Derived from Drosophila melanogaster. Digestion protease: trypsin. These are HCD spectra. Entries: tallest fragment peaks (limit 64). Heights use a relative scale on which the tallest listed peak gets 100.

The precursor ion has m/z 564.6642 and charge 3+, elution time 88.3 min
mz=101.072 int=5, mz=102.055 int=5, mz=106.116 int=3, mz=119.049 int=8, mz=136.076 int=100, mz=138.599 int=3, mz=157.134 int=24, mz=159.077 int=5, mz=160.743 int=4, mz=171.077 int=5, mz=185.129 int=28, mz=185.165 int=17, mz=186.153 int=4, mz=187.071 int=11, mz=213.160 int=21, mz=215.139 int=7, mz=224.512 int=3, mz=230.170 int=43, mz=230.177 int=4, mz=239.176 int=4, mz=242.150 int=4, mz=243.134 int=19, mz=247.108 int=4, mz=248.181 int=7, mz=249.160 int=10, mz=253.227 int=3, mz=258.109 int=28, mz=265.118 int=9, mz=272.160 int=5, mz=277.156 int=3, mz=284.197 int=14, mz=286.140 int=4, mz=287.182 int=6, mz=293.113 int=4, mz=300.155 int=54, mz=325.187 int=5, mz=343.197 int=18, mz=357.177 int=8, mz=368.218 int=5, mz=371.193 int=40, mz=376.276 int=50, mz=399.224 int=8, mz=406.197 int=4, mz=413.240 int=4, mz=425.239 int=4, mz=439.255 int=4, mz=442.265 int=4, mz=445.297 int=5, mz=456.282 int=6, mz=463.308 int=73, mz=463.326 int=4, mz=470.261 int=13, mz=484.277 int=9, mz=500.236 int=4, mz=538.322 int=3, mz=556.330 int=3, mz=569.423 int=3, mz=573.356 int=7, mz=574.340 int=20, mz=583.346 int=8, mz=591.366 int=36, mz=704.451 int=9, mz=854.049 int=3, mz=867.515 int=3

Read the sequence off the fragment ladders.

The precursor m/z of 564.6642 at charge 3+ translates to a neutral mass of 1690.971 Da.

y series, reading in from the C-terminus, initial value water plus a proton (19.018):
y1 376.276: +357.258 = K(+229.16)
y2 463.308: +87.032 = S
y3 591.366: +128.058 = Q
y4 704.451: +113.085 = L/I
y5 867.515: +163.064 = Y
MH+ exceeds the last y ion by 824.46, corresponding to an unread stretch

b series, read from the N-terminus, beginning at a proton (1.007):
b2 185.129: +184.122 = possibly A + L/I (order not shown)
b3 300.155: +115.026 = D
b4 371.193: +71.038 = A
b5 484.277: +113.084 = L/I
b6 583.346: +99.069 = V

From b 583.346, y 867.515 and the neutral mass: 242.12 = possibly E + L/I (order not shown)

What the steps support is (184.122 Da)DALV(242.12 Da)YLQSK[TMT6plex]; they leave the rest open. Any L could be I.

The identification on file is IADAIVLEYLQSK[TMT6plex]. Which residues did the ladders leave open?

IA accounts for the 184.122 gap (calc. 184.121).
LE accounts for the 242.12 gap (calc. 242.127).
The whole peptide comes to 1690.971 Da, against 1690.971 measured.

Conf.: 99%
Identified fragments: imm Q at 101.072, imm E at 102.055, imm Y at 136.076, a2+ at 157.134, int(AD-CO) at 159.077, b2+ at 185.129, int(IV-CO) at 185.165, int(AD) at 187.071, int(IV) at 213.160, int(LE-CO) at 215.139, tag ion at 230.170, int(LQ) at 242.150, int(LE) at 243.134, int(YL-CO) at 249.160, int(ADA) at 258.109, int(EY-CO) at 265.118, a3+ at 272.160, int(YL) at 277.156, int(AIV) at 284.197, y3-H2O++ at 287.182, int(EY) at 293.113, b3+ at 300.155, a4+ at 343.197, b4+ at 371.193, y1+ at 376.276, int(DAIV) at 399.224, int(LEY) at 406.197, y2-H2O+ at 445.297, a5+ at 456.282, y2+ at 463.308, b5+ at 484.277, y3-H2O+ at 573.356, y3-NH3+ at 574.340, b6+ at 583.346, y3+ at 591.366, y4+ at 704.451, y5+ at 867.515